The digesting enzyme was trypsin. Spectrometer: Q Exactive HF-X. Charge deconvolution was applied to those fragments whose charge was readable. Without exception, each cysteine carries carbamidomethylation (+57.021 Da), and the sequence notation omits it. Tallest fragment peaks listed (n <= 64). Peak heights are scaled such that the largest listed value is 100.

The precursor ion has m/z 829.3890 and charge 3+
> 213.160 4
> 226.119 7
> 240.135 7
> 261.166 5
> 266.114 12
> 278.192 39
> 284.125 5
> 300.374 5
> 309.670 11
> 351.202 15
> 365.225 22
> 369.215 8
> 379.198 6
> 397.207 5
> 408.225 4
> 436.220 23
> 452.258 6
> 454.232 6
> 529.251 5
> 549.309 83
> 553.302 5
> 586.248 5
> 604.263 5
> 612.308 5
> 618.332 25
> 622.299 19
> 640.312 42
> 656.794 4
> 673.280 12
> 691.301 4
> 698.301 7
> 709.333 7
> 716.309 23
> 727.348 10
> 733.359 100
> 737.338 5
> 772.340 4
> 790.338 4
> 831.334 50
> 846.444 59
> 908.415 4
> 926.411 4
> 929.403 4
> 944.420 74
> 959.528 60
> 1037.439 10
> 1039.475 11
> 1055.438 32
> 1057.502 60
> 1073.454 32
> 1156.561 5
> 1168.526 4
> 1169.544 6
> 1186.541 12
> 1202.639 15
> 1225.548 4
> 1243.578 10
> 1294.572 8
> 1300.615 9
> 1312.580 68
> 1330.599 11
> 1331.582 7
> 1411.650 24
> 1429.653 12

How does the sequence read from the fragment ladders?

Converting the precursor at m/z 829.3890 (3+) to neutral mass gives 2485.145 Da.

y ions in order from the C-terminus, measured from water plus a proton (19.018):
y ion 278.192: +259.174 = an unassigned stretch
y ion 365.225: +87.033 = S
y ion 452.258: +87.033 = S
y ion 549.309: +97.051 = P
y ion 716.309: +167.000 = S(+79.97)
y ion 831.334: +115.025 = D
y ion 944.420: +113.086 = L/I
y ion 1057.502: +113.082 = L/I
y ion 1156.561: +99.059 = V
y ion 1300.615: +144.054 = a mass that would fit G + S
MH+ exceeds the last y ion by 1185.54, corresponding to an unassigned stretch

The b series goes from the N-terminus, and its starting value is a proton (1.007):
b ion 284.125: +283.118 = a mass that would fit P + W
b ion 397.207: +113.082 = L/I
b ion 454.232: +57.025 = G
b ion 640.312: +186.080 = W
b ion 727.348: +87.036 = S
b ion 929.403: +202.055 = a mass that would fit D + S
b ion 1073.454: +144.051 = a mass that would fit G + S
b ion 1186.541: +113.087 = L/I
b ion 1243.578: +57.037 = G
b ion 1330.599: +87.021 = S
b ion 1429.653: +99.054 = V

These singly charged ions give only part of the sequence: <283.118>LGWS<202.055><144.051>LGSVLLDS(+79.97)PSS<259.174>. Mass does not tell L from I, so L stands for either.

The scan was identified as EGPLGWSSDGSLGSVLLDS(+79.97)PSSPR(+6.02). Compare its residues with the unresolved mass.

283.118 Da is EGP, whose residues add up to 283.117.
202.055 Da is SD, whose residues add up to 202.059.
144.051 Da is GS, whose residues add up to 144.053.
259.174 Da is PR(+6.02), whose residues add up to 259.174.
Peptide mass: 2485.147 Da (calculated).

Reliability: 0.99
Assigned peaks: 213.16 VL internal, 261.17 y2-NH3, 266.11 b3-H2O, 278.19 y2, 284.13 b3, 309.67 y6-H3PO4^2, 365.23 y3, 369.22 a4, 379.20 b4-H2O, 397.21 b4, 436.22 b5-H2O, 452.26 y4, 454.23 b5, 529.25 y9^2, 549.31 y5, 618.33 y6-H3PO4, 622.30 y11^2, 640.31 b6, 698.30 y6-H2O, 709.33 b7-H2O, 716.31 y6, 727.35 b7, 733.36 y7-H3PO4, 831.33 y7, 846.44 y8-H3PO4, 926.41 y8-H2O, 929.40 b9, 944.42 y8, 959.53 y9-H3PO4, 1039.48 y9-H2O, 1055.44 b11-H2O, 1057.50 y9, 1073.45 b11, 1156.56 y10, 1168.53 b12-H2O, 1186.54 b12, 1202.64 y12-H3PO4, 1225.55 b13-H2O, 1243.58 b13, 1300.62 y12, 1312.58 b14-H2O, 1330.60 b14, 1411.65 b15-H2O, 1429.65 b15